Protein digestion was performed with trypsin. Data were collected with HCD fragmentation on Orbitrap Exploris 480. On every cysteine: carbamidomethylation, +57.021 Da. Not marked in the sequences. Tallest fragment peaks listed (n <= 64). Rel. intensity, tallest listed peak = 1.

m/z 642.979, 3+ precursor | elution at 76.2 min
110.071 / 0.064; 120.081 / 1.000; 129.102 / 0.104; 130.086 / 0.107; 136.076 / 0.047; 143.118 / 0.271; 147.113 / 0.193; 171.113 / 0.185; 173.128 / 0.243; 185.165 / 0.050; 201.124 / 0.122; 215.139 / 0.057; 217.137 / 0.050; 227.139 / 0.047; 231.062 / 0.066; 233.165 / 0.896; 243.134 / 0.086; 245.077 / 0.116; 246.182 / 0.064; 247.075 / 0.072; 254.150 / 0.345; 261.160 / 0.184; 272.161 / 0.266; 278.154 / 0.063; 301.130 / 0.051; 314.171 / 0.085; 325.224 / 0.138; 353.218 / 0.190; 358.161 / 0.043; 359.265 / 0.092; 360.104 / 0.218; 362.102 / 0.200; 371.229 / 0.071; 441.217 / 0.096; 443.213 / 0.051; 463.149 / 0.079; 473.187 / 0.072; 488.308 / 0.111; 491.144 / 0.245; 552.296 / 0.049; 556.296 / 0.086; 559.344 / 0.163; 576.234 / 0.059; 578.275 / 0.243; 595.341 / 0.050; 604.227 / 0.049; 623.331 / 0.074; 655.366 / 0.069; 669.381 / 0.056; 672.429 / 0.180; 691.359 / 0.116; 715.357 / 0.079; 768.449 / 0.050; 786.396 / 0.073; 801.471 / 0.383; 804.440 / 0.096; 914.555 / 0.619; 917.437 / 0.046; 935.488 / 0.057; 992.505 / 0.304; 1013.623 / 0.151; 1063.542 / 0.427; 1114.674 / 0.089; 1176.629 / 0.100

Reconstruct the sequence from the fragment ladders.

Precursor m/z = 642.979, charge = 3+, neutral mass = 1925.915 Da.

y ladder, read from the C-terminal end, beginning with water plus a proton (19.018):
y1 147.113: +128.095 = K
y2 278.154: +131.041 = M
y3 441.217: +163.063 = Y
y4 578.275: +137.058 = H
y5 691.359: +113.084 = L/I
y6 804.440: +113.081 = L/I
y7 935.488: +131.048 = M
y8 992.505: +57.017 = G
y9 1063.542: +71.037 = A
y10 1176.629: +113.087 = L/I
Mass difference, last y ion to MH+: 750.29 = a stretch that the mass alone does not identify

These steps get as far as [750.29 Da]LAGMLLHYMK, leaving the gaps open. Any L could be I.

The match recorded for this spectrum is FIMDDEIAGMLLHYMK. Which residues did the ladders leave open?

750.29: FIMDDE, 750.289 by calculation
Its calculated mass is 1925.909 Da, and the precursor gives 1925.915.

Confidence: 99%
Marked peaks: 110.071 [Imm-H] | 120.081 [Imm-F] | 129.102 [y1-H2O] | 130.086 [y1-NH3] | 136.076 [Imm-Y] | 147.113 [y1] | 233.165 [a2] | 261.160 [b2] | 278.154 [y2] | 314.171 [int. EIA] | 358.161 [int. DEI] | 360.104 [int. DDE] | 362.102 [int. MDD] | 441.217 [y3] | 473.187 [int. DDEI] | 491.144 [int. MDDE] | 578.275 [y4] | 691.359 [y5] | 804.440 [y6] | 935.488 [y7] | 992.505 [y8] | 1063.542 [y9] | 1176.629 [y10]
Looks chimeric with: GLTVLELAELVK, charge 2, m/z 642.89; its peaks: 171.113 [b2] | 246.182 [y2] | 272.161 [b3] | 359.265 [y3] | 371.229 [b4] | 488.308 [y4] | 559.344 [y5] | 672.429 [y6] | 801.471 [y7] | 914.555 [y8] | 1013.623 [y9] | 1114.674 [y10]